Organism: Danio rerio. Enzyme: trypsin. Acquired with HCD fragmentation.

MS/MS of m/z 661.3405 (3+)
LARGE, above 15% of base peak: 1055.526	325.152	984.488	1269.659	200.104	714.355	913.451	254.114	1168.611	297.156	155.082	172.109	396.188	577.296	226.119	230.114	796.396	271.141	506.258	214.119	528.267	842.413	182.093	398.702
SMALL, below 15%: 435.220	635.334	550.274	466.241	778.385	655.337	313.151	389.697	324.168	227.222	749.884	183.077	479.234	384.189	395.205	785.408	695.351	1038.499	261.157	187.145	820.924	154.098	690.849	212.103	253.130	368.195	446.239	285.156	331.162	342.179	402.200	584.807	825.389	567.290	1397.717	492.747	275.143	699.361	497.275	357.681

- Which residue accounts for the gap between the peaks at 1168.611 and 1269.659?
  They sit 101.048 apart, and that matches threonine (T) (residue mass 101.048).

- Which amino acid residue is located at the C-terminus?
  Lysine (K)

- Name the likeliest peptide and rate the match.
  QAAAAATQTIAAAQHAASSNK (99%)

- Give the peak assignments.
  1055.53 → y11
325.15 → b4-NH3
984.49 → y10
1269.66 → y13
200.10 → b2
714.36 → y7
913.45 → y9
254.11 → b3-NH3
1168.61 → y12
172.11 → a2
396.19 → b5-NH3
577.30 → y6
230.11 → TQ internal
796.40 → b9-H2O
271.14 → b3
506.26 → y5
214.12 → AAA internal
528.27 → y11^2
842.41 → y8
182.09 → b2-H2O
435.22 → y4
635.33 → y13^2
466.24 → b6-H2O
655.34 → precursor-H2O^3
324.17 → b4-H2O
749.88 → y15^2
183.08 → b2-NH3
395.21 → b5-H2O
785.41 → y16^2
695.35 → b8-H2O
1038.50 → y11-NH3
261.16 → y2
820.92 → y17^2
690.85 → y14-NH3^2
212.10 → TQ-H2O internal
253.13 → b3-H2O
285.16 → AAAA internal
331.16 → y3-NH3
342.18 → b4
402.20 → ATQT internal
584.81 → y12^2
825.39 → y8-NH3
567.29 → b7-H2O
1397.72 → y14
492.75 → y10^2
699.36 → y14^2
357.68 → y7^2

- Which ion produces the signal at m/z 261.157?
  What appears at m/z 261.157 is y2, namely the last 2 residues (NK), charge 1+.

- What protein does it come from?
  Talin-1 isoform X1 (tln1, A0A8M2B1K5), residues 942 to 962.

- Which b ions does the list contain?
  b2, b3 and b4.